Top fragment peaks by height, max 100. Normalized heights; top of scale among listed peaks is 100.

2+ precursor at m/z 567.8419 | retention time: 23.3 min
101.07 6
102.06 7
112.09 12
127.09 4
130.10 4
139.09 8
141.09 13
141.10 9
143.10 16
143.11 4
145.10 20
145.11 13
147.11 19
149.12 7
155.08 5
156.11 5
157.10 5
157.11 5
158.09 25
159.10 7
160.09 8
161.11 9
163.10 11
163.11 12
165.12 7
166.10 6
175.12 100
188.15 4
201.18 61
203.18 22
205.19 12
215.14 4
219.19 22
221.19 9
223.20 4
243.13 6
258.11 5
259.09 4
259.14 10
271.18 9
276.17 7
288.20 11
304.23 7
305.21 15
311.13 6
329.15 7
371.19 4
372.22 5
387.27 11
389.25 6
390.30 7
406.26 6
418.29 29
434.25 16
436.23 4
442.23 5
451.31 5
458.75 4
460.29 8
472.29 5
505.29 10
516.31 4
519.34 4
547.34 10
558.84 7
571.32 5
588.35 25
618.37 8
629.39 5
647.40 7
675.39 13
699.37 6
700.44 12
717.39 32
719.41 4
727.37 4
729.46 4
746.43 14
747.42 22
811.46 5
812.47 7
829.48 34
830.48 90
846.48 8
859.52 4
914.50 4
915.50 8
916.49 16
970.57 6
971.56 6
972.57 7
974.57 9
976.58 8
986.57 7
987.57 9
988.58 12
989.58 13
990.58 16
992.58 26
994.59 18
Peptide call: [iTRAQ8plex]-IEQALTR
Match confidence: moderate
Lower-ranked matches: [iTRAQ8plex]-IEQAITR, very low
Leucine and isoleucine cannot be told apart here.
Marked peaks (top candidate):
- 175.12: y1
- 276.17: y2
- 389.25: y3
- 460.29: y4
- 588.35: y5
- 717.39: y6
- 418.29: b1
- 547.34: b2
- 675.39: b3
- 746.43: b4
- 859.52: b5
- 157.11: y1-18
- 158.09: y1-17
- 259.14: y2-17
- 372.22: y3-17
- 571.32: y5-17
- 699.37: y6-18
- 390.30: a1
- 519.34: a2
- 647.40: a3
- 558.84: p-18(2+)
- 442.23: int(EQAL)
- 101.07: imm(Q)
- 102.06: imm(E)
- 112.09: imm(R-17)

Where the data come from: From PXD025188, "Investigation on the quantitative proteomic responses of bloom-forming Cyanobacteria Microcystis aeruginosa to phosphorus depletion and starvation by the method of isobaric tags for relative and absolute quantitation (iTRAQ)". Material from Microcystis aeruginosa was analysed. Cells ground in liquid nitrogen, TCA/acetone precipitation, SDT lysis, FASP trypsin digestion, 8-plex iTRAQ labelling, pooled, SCX fractionation into 15 fractions, C18 nanoLC-MS/MS (60 min) on Q Exactive, positive mode, top-10 HCD. The sample: strain: FACHB-905; material: cells; medium: BG-11 with varied phosphorus; time: 7 days; mixed conditions: phosphorus 5.4 mg/L (2 replicates), 0.054 mg/L (3 replicates), 0 mg/L (3 replicates); fraction: SCX fraction 5. The proteins had been digested by trypsin. Acquisition: HCD on Q Exactive HF.